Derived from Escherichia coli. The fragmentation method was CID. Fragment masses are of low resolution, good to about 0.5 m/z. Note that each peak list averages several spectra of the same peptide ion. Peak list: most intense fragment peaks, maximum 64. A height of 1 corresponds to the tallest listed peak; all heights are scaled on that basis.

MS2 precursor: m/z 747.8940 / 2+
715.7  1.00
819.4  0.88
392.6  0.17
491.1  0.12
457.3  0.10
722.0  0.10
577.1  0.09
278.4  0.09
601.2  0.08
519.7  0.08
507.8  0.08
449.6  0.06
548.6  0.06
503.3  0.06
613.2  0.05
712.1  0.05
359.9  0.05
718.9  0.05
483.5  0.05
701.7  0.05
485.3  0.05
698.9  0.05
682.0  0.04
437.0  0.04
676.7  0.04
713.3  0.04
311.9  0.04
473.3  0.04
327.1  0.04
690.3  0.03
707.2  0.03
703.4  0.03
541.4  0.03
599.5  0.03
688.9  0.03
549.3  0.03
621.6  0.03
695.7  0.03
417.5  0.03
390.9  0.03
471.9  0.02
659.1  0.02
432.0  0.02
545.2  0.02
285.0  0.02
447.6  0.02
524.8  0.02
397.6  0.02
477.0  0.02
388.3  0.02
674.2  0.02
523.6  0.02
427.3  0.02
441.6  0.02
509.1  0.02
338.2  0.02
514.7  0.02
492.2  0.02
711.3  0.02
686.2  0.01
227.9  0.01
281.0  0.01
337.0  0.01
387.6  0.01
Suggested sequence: MFIVGKPTIM(ox)GER (prob. 0.95)
Modifications: oxidation on M10
Molecular formula: C66H111N17O18S2
Theoretical neutral mass: 1493.7734 Da
Backbone bonds with an ion: 1 of 12
Protein: Methionine aminopeptidase (map, P0AE18)
Protein positions: 112-124
Protein's organism: Escherichia coli
Stretches of unproven order: M1-K6, P7-R13
Fragment ions: 819.4 = y7, 491.1 = b4 or y4-NH3, 473.3 = b4-H2O